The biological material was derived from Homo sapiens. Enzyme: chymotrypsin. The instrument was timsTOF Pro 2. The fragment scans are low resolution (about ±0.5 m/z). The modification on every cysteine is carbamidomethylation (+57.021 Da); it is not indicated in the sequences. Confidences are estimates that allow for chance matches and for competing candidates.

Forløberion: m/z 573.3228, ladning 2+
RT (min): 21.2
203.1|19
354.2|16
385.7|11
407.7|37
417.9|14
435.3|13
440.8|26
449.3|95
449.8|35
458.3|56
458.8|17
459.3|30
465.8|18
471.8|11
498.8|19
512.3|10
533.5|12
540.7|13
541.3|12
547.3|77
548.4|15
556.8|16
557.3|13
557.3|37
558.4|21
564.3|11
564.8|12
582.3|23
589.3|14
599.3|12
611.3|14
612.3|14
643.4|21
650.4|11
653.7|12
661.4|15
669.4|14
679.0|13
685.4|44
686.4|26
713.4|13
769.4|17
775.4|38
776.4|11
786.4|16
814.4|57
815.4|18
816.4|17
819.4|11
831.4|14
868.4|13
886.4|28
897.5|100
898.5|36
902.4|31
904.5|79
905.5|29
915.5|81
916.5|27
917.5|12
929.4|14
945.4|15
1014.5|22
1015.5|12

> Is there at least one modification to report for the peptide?
No modifications to list.

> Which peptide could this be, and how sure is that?
- TEKVVQETVL 95%

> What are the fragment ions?
589.3 -> y5; 458.3 -> b4; 557.3 -> b5; 685.4 -> b6; 814.4 -> b7; 407.7 -> b7 2+; 1014.5 -> b9; 769.4 -> y7-H2O; 897.5 -> b8-H2O; 203.1 -> a2; 786.4 -> a7; 915.5 -> y8 or b8; 564.3 -> prec-H2O 2+; 815.4 -> b7 iso1; 898.5 -> b8-H2O iso1; 1015.5 -> b9 iso1